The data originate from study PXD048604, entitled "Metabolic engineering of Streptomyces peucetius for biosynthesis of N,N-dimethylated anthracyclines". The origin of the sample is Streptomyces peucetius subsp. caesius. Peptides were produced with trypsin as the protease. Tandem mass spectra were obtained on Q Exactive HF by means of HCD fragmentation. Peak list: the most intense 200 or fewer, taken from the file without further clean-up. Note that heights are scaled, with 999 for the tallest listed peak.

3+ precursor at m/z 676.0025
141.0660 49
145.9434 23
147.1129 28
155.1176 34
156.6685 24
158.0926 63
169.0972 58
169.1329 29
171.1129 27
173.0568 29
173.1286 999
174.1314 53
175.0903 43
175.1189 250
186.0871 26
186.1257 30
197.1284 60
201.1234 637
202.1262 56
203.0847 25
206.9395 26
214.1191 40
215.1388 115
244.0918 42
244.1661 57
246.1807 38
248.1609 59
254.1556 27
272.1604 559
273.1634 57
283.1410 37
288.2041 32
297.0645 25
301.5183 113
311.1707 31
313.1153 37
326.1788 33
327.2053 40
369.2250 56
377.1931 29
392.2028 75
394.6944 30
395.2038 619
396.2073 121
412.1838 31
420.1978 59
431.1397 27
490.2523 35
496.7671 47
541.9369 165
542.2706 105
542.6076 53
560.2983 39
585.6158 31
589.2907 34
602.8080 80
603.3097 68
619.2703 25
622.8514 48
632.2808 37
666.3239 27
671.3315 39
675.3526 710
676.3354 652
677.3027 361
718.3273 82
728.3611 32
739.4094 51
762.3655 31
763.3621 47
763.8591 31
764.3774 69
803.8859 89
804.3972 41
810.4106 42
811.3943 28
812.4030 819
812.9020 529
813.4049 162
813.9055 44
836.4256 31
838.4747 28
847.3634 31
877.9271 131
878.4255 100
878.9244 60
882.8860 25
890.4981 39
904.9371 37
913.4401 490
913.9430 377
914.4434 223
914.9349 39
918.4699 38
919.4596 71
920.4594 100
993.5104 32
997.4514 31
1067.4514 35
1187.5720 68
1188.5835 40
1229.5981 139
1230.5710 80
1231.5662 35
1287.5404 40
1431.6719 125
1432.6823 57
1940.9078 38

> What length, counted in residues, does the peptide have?
Residues: 19.

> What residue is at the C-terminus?
Arginine (R).

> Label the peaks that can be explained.
158.09 (y(1)-NH3), 169.10 (internal-PA), 171.11 (internal-VA), 173.13 (a(2)), 174.13 (a(2) M+1), 175.09 (internal-AM-CO), 175.12 (y(1)), 186.09 (internal-AN), 201.12 (b(2)), 202.13 (b(2) M+1), 203.08 (internal-AM), 244.17 (a(3)), 272.16 (b(3)), 273.16 (b(3) M+1), 283.14 (internal-PAN), 327.21 (internal-VAGV), 377.19 (y(3)-H2O), 395.20 (y(3)), 396.21 (y(3) M+1), 420.20 (internal-PANH), 496.77 (y(9)(2+)), 585.62 (y(16)(3+)), 602.81 (y(11)(2+)), 603.31 (y(11)(2+) M+1), 632.28 (internal-PANHPD), 666.32 (y(6)), 671.33 (y(12)(2+)), 728.36 (y(13)(2+)), 803.89 (y(15)-NH3(2+)), 812.40 (y(15)(2+)), 812.90 (y(15)(2+) M+1), 813.40 (y(15)(2+) M+2), 813.91 (y(15)(2+) M+3), 836.43 (y(8)), 877.93 (y(16)(2+)), 878.43 (y(16)(2+) M+1), 878.92 (y(16)(2+) M+2), 904.94 (y(17)-NH3(2+)), 913.44 (y(17)(2+)), 913.94 (y(17)(2+) M+1), 914.44 (y(17)(2+) M+2), 1187.57 (y(11)-NH3), 1188.58 (y(11)-NH3 M+1)

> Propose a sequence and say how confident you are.
TVAMPANHPDRVAGVDYGR
Confidence: very high, 99%